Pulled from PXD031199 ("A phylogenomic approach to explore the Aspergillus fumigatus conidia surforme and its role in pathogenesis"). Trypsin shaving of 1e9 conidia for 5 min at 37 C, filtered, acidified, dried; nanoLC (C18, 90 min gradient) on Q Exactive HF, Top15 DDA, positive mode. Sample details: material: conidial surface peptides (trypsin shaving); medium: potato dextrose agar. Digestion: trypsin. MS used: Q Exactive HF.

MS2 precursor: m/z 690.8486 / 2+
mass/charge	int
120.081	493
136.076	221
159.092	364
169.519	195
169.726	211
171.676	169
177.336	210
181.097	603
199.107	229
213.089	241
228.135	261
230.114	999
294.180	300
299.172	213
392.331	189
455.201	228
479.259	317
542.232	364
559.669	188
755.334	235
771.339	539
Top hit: IGGAPTIPGWNSPN
Reliability: strong
Mods: none
Formula: C62H93N17O19
Monoisotopic mass: 1379.6834 Da
Explained intensity: 64%
Termini: one end was not made by the enzyme
Stretches of unproven order: I1-G3, P5-I7, P8-S12, P13-N14
Assignments:
159.092,imm. W
181.097,int PT-H2O
199.107,int PT
213.089,y2-NH3+
228.135,b3+
230.114,y2+
299.172,b4+
455.201,int PGWN
479.259,b6-H2O+
542.232,int PGWNS
771.339,y7+